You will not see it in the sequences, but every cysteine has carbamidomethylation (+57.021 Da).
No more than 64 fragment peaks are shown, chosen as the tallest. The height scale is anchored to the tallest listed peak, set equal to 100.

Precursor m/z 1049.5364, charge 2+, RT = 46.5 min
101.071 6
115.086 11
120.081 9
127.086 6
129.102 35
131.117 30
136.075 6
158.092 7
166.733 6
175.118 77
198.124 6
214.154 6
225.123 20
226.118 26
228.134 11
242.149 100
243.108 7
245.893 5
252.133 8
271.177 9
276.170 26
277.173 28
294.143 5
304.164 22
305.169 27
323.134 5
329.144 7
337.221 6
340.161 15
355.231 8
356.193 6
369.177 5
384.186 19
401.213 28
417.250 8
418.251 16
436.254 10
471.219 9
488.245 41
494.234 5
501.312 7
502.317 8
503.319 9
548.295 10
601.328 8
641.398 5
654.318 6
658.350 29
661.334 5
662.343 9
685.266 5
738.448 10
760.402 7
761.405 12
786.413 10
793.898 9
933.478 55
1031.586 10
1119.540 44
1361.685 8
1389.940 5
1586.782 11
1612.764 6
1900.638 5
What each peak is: QI internal 242.149, y(1) 175.118, y(8) 933.478, y(10) 1119.540, y(4) 488.245, a(1) 129.102, y(6) 658.350, y(3) 401.213, PQ internal 226.118, y(2) 304.164, y(3)-NH3 384.186, NPQ internal 340.161, y(14) 1586.782, IN internal 228.134, y(7) 786.413, y(4)-NH3 471.219, imm. F 120.081, y(14) 2+ 793.898, y(12) 1361.685, y(5) 601.328, y(1)-NH3 158.092, QN internal 243.108, QI-CO internal 214.154, PQ-CO internal 198.124, QIN internal 356.193, imm. Q 101.071, PQNKAD internal 654.318
Potential peptides: {"[Carbamyl]-IQINPQNKADFQGISPER": "fairly high", "IQINPQNK[Carbamyl]ADFQGISPER": "very low"}
Positional isomers that this scan does not fully resolve.
Theoretical neutral mass: 2097.0603 Da
Matched intensity: 62%
Bond coverage: 11 of 17
Taxon: Homo sapiens
Observed mass: 2097.058 Da
Order not fixed by the main ion series: I1-N4, P5-Q6, N7-K8, A9-D10

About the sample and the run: Species: Homo sapiens. Sample details: clinical group: histologically normal; time: adult; material: CD4+ T cells; extract: SDS-PAGE gel protein fractionation; method: gel fractionation, LTQ Orbitrap Velos; fraction: 05. Enzyme: trypsin. The method of fragmentation was HCD.